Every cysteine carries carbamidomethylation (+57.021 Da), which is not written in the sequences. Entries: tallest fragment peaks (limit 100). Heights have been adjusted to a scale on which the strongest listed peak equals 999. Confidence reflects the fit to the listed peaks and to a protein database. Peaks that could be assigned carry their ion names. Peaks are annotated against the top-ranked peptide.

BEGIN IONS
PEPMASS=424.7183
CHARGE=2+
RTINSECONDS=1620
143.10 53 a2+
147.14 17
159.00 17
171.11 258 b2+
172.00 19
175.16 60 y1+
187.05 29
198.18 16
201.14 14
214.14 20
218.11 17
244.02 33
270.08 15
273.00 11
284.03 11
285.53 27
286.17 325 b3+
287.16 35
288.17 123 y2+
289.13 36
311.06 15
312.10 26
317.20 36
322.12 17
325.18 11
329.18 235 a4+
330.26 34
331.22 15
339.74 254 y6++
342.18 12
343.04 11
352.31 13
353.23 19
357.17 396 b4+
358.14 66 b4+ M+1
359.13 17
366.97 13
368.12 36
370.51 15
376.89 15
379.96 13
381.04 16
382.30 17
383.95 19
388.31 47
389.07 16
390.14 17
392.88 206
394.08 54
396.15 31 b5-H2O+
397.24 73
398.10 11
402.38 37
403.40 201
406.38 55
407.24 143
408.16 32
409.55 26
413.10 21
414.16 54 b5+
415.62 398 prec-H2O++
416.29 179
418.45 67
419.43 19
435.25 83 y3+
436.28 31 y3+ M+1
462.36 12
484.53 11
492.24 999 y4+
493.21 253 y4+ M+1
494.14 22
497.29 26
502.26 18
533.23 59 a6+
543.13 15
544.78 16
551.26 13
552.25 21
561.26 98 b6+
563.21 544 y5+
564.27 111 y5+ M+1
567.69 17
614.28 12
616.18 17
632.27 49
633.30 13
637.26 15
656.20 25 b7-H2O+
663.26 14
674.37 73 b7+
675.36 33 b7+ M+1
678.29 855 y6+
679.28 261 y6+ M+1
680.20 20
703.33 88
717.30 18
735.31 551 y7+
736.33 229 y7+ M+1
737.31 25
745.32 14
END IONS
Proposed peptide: LGDAGM[Oxidation]LR
Match probability: 99%
Elemental formula: C34H61N11O12S; Calculated mass: 847.4222 Da; Mass error: -0.2 ppm; Explained intensity: 73%; Bond coverage: 7 of 7; Source protein: Ecotin (eco, P23827); Residues: 121-128; Precursor neutral mass: 847.422 Da

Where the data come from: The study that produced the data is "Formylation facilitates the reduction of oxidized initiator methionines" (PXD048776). Organism(s): Escherichia coli. The sample: method: C18 nanoLC, Orbitrap Fusion Lumos, positive mode, DDA CID. Protease: trypsin. Method used for fragmentation: CID. Fragments were measured at unit resolution, so match them within 0.5 m/z.